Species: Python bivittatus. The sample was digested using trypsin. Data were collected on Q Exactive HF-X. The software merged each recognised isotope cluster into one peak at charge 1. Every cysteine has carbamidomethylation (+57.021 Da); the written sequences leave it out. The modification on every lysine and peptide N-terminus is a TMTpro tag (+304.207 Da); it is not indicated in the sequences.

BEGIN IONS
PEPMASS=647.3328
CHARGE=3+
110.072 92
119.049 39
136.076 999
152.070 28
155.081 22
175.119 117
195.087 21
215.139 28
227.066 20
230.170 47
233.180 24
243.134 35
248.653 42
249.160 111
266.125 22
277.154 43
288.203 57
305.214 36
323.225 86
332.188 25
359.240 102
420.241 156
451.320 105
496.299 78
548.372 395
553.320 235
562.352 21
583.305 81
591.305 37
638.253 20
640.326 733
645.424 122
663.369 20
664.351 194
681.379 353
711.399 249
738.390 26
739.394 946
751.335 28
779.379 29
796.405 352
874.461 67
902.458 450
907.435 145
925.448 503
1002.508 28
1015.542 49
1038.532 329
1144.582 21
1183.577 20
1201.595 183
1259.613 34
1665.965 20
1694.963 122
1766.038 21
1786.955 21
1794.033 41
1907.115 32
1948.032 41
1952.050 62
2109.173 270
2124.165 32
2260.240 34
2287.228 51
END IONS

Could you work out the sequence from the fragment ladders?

The precursor appears at m/z 647.3328 with charge 3+; its neutral mass is 1938.977 Da.

y ladder, read from the C-terminal end, beginning with water plus a proton (19.018):
y1 175.119: +156.101 = R
y2 288.203: +113.084 = L/I
y3 359.240: +71.037 = A
y4 496.299: +137.059 = H
y5 553.320: +57.021 = G
y6 681.379: +128.059 = Q
y7 796.405: +115.026 = D
y8 925.448: +129.043 = E
y9 1038.532: +113.084 = L/I
y10 1201.595: +163.063 = Y
What remains between the final y ion and the whole peptide (MH+)? 738.39 = an open gap

We read the b series from the N-terminus, starting from a proton (1.007):
b1 420.241: +419.234 = D with the terminal +304.21
b2 583.305: +163.064 = Y
b3 640.326: +57.021 = G
b4 739.394: +99.068 = V
b5 902.458: +163.064 = Y
b6 1015.542: +113.084 = L/I
b7 1144.582: +129.040 = E
b8 1259.613: +115.031 = D

The matching peptide is DYGVYLEDQGHALR; 1938.976 Da is its calculated mass. Caveat: nothing in these steps tells L from I.

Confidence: 0.99
Identified fragments:
  110.07 imm H
  136.08 imm Y
  175.12 y1
  195.09 int GH
  215.14 int LE-CO
  243.13 int LE
  248.65 y4++
  249.16 int YL-CO
  266.13 int GHA
  277.15 int YL
  288.20 y2
  305.21 intact tag
  359.24 y3
  420.24 b1
  496.30 y4
  553.32 y5
  583.31 b2
  640.33 b3
  664.35 y6-NH3
  681.38 y6
  711.40 a4
  739.39 b4
  779.38 y7-NH3
  796.41 y7
  874.46 a5
  902.46 b5
  907.44 y8-H2O
  925.45 y8
  1015.54 b6
  1038.53 y9
  1144.58 b7
  1183.58 y10-H2O
  1201.60 y10
  1259.61 b8